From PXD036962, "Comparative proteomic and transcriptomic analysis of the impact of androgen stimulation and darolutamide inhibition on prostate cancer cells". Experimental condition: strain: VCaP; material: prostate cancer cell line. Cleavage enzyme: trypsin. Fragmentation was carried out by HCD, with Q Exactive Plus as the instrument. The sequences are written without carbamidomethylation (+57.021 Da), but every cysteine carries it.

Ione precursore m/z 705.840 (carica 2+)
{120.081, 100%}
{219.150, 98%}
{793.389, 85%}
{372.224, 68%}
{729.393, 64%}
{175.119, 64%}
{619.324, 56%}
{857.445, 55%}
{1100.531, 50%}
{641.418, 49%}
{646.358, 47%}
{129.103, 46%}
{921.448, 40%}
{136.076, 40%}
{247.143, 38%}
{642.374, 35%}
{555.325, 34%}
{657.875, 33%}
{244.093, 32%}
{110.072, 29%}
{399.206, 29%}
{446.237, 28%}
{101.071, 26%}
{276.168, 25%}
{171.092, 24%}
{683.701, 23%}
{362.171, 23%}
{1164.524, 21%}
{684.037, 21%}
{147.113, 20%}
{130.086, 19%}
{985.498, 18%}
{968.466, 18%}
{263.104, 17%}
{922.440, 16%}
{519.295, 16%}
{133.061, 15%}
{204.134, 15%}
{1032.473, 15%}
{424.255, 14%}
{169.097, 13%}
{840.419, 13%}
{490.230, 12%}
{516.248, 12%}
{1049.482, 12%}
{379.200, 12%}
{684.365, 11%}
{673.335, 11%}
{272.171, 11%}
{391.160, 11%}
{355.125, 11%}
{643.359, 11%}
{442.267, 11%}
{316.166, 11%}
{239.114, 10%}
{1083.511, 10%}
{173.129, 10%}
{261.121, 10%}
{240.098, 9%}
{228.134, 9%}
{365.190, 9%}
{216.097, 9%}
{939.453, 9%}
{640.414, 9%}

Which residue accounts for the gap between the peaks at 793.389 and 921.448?
It works out to 128.059, which fits glutamine (Q) (residue mass 128.059).

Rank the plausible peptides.
VFDQQSSPM(+15.99)VTR [99%]

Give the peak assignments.
120.081: immonium F
219.150: a2
793.389: y7
729.393: y7-CH4SO
175.119: y1
619.324: y5
857.445: y8-CH4SO
1100.531: y10-CH4SO
921.448: y8
247.143: b2
555.325: y5-CH4SO
101.071: immonium Q
276.168: y2
362.171: b3
1164.524: y10
1032.473: y9-NH3
490.230: b4
516.248: y9-H2O++
391.160: int. FDQ

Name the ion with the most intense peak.
It is immonium F at m/z 120.081: the immonium ion of phenylalanine.

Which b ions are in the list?
b2, b3 and b4.

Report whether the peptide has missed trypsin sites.
The peptide contains none.